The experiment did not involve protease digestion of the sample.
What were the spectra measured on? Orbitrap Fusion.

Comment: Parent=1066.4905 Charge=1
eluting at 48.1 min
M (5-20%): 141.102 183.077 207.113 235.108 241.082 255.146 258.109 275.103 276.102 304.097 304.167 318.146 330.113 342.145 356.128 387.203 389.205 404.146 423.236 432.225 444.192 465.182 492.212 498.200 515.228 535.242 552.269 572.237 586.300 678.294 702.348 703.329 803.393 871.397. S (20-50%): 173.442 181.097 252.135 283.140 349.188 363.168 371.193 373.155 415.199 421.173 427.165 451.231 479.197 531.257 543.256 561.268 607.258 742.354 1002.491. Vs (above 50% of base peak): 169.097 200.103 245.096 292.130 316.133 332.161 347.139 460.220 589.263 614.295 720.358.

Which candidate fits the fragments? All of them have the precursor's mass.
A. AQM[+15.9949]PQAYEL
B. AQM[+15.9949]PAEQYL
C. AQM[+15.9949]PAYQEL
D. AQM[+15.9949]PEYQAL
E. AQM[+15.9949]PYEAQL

Best fit: C
Looking at matched b and y ions, we get 4 for A, 6 for B, 8 for C, 4 for D and 5 for E.

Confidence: 0.99
Peaks accounted for:
b2 200.103
b3-64 283.140
int M[+15.9949]PA 316.133
int PAY 332.161
b3 347.139
int AYQ 363.168
y3-18 371.193
int QM[+15.9949]P 373.155
y3 389.205
int YQE 421.173
b4-17 427.165
b4 444.192
b5-64 451.231
int PAYQ 460.220
int M[+15.9949]PAY 479.197
int AYQE 492.212
b5-17 498.200
b5 515.228
y4-17 535.242
y4 552.269
int PAYQE 589.263
b6-64 614.295
b6 678.294
y6-18 702.348
y6-17 703.329
y6 720.358
b7-64 742.354
y7-64 803.393
b8-64 871.397
parent-64 1002.491